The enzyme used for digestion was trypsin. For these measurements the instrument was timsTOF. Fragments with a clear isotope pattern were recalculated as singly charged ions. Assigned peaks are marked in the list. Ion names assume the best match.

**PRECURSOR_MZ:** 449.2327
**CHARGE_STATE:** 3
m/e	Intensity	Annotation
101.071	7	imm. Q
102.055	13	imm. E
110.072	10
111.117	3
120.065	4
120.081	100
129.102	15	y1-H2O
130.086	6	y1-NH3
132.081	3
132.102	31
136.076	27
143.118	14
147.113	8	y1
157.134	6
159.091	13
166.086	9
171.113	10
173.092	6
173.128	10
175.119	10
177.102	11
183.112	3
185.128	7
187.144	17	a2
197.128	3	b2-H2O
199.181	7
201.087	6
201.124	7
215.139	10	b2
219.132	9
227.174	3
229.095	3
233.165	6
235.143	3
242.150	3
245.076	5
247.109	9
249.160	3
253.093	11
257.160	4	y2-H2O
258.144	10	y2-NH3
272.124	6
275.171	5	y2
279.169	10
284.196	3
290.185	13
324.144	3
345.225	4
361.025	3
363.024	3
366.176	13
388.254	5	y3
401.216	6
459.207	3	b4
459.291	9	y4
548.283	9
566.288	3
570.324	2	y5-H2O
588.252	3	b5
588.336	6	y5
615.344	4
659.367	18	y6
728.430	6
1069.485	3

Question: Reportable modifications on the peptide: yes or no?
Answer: No, there is none to report.

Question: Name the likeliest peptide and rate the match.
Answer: TLEDEVAEALQK, probability 99%

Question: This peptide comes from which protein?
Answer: Secretogranin-3 (Scg3, P47867), residues 191 to 202.

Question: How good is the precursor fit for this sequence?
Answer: That is an error of -0.7 ppm, since the calculated m/z is 449.2330.

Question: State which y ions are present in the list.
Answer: y1, y2, y3, y4, y5 and y6.